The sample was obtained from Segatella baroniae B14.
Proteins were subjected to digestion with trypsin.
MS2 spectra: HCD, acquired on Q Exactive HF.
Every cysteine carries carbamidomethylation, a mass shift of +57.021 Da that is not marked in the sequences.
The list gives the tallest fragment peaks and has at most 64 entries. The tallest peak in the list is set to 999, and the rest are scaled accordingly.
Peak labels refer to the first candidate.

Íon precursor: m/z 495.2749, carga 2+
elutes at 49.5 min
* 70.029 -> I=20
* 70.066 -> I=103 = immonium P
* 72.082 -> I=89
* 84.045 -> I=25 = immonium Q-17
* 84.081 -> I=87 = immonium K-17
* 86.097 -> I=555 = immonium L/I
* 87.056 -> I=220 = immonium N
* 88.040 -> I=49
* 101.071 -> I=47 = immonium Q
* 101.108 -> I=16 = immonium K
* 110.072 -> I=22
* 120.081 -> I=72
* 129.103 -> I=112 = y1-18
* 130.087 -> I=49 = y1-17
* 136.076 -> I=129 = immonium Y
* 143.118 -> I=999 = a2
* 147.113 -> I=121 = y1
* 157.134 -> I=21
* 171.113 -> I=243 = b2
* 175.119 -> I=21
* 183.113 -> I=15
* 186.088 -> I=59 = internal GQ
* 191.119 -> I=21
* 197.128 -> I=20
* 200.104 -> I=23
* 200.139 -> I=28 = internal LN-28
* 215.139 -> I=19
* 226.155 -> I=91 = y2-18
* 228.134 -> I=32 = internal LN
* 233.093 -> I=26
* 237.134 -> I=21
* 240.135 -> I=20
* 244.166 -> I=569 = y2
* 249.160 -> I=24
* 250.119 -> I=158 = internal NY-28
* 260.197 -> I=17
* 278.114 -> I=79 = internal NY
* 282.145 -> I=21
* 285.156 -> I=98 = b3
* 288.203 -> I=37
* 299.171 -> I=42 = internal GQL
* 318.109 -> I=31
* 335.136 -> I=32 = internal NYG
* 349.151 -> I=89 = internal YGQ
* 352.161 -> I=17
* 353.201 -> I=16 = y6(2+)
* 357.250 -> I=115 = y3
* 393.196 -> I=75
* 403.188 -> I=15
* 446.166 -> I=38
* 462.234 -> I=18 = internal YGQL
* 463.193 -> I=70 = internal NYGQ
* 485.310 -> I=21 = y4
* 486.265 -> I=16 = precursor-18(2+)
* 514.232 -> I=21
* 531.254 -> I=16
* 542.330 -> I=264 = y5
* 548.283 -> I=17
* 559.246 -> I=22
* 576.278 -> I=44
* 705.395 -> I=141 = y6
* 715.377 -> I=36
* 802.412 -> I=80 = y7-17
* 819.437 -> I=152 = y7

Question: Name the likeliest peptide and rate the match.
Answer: GLNYGQLPK 99%

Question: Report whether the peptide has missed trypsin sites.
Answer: None.

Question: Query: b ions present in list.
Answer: b2 and b3.

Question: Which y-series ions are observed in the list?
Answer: y1, y2, y3, y4, y5, y6 and y7.